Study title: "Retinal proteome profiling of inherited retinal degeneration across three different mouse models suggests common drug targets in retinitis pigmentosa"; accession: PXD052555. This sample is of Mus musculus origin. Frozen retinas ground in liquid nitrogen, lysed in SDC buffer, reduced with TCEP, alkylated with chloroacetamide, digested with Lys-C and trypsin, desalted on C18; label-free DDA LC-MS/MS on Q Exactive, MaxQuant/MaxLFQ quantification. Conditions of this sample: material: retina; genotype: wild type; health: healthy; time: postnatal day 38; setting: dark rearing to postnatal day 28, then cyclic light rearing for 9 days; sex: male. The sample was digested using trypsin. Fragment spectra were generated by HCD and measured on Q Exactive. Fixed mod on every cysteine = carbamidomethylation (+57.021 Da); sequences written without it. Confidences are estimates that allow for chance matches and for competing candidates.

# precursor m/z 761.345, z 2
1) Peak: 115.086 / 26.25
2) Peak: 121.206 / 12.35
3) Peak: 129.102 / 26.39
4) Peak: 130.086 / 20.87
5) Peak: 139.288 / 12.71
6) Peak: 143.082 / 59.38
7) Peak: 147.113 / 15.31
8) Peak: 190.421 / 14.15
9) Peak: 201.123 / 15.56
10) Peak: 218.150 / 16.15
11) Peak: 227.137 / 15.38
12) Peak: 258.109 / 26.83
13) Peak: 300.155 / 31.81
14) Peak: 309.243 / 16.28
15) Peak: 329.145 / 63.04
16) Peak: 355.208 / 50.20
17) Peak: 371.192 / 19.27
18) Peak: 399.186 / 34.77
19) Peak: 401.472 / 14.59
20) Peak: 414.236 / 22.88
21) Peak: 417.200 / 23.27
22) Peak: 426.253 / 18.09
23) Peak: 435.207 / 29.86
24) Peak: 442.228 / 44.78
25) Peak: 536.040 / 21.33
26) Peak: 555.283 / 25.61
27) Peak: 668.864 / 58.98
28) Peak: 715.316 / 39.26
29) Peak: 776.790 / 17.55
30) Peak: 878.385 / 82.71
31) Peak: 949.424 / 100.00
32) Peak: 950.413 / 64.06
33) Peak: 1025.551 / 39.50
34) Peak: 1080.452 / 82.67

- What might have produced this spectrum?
  AAADLMAYCEAHAK
Reliability: secure, 99%
Other candidates: none close

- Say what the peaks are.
  m/z 949.424: y8
m/z 878.385: y7
m/z 1080.452: y9
m/z 329.145: b4
m/z 143.082: b2
m/z 355.208: y3
m/z 442.228: b5
m/z 715.316: y6
m/z 300.155: int. ADL
m/z 258.109: int. AAD
m/z 129.102: y1-H2O
m/z 115.086: a2
m/z 555.283: y5
m/z 414.236: a5
m/z 130.086: y1-NH3
m/z 371.192: int. AADL
m/z 426.253: y4
m/z 218.150: y2
m/z 201.123: y2-NH3
m/z 147.113: y1

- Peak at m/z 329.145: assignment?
  m/z 329.145, ion b4, the first 4 residues (AAAD), charge 1+.

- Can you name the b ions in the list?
  b2, b4 and b5.

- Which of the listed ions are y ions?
  y1, y2, y3, y4, y5, y6, y7, y8 and y9.

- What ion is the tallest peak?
  m/z 949.424 is labelled y8, which refers to the last 8 residues (AYCEAHAK), charge 1+.